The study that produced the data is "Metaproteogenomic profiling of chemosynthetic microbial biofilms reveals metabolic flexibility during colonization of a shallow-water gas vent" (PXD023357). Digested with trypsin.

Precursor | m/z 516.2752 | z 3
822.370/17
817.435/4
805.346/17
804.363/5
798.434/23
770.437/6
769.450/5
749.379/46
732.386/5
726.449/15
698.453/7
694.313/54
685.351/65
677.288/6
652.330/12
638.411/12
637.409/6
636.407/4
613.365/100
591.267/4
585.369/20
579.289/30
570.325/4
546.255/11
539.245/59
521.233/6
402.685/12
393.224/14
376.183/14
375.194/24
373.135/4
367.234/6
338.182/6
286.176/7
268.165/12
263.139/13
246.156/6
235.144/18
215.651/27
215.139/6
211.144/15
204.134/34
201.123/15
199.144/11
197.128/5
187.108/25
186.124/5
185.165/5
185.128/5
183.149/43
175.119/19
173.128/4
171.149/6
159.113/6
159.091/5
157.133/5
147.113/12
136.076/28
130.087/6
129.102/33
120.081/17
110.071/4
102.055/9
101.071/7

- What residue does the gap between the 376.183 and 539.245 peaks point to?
  The interval measures 163.062 and matches tyrosine (Y), residue mass 163.063.

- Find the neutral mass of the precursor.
  1545.804 Da, obtained as 3 × (m/z − 1.00728).

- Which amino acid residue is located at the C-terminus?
  K (lysine).

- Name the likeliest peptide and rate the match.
  KALAGEDIPIYGDGK (0.99)

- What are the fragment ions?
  {"b7": 685.35, "y5": 539.25, "y7": 749.38, "y2": 204.13, "y1-H2O": 129.10, "Imm-Y": 136.08, "y2-NH3": 187.11, "y7²⁺": 375.19, "b8": 798.43, "y4": 376.18, "y1": 147.11, "y6": 652.33, "internal PIYGD": 546.26, "Imm-E": 102.06, "a8": 770.44, "y5-H2O": 521.23, "y1-NH3": 130.09, "b4-NH3": 367.23, "y2-H2O": 186.12, "internal AGED": 373.14, "b6": 570.33}

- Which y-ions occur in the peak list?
  y1, y2, y4, y5, y6 and y7.

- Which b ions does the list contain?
  b6, b7 and b8.